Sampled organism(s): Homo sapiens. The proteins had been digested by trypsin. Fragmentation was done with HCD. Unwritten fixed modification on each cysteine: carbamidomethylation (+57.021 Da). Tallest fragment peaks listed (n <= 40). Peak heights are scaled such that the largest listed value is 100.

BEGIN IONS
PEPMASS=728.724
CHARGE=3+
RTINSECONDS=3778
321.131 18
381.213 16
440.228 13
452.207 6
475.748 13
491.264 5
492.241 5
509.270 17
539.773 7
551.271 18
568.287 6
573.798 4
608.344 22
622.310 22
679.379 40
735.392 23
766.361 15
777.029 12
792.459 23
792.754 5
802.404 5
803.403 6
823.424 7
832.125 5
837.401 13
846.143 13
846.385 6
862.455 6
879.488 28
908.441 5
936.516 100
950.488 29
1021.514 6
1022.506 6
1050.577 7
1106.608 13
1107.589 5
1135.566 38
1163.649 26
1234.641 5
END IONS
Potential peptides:
1. AGHWVAISGAAGGLGSLAVQYAK, probability 99%
Chemical formula: C99H154N28O28; Monoisotopic mass: 2183.1487 Da; Explained intensity: 78%; From protein: Alcohol dehydrogenase 1 (ADH1, P00330); Protein positions: 170-192; Protein's organism: Saccharomyces cerevisiae; Stretches of unproven order: A1-W4, S8-G9, Y21-K23
Fragment matches:
936.516  y9
679.379  y6
1135.566  b13
950.488  b10
879.488  y8
1163.649  y12
792.459  y7
735.392  b7
608.344  y5
622.310  b6
551.271  b5
509.270  y4
381.213  y3
475.748  b10^2
440.228  b9^2
1106.608  y11
539.773  b12^2
862.455  y8-17
568.287  b13^2
452.207  b4
1021.514  b11
491.264  y4-18
492.241  y4-17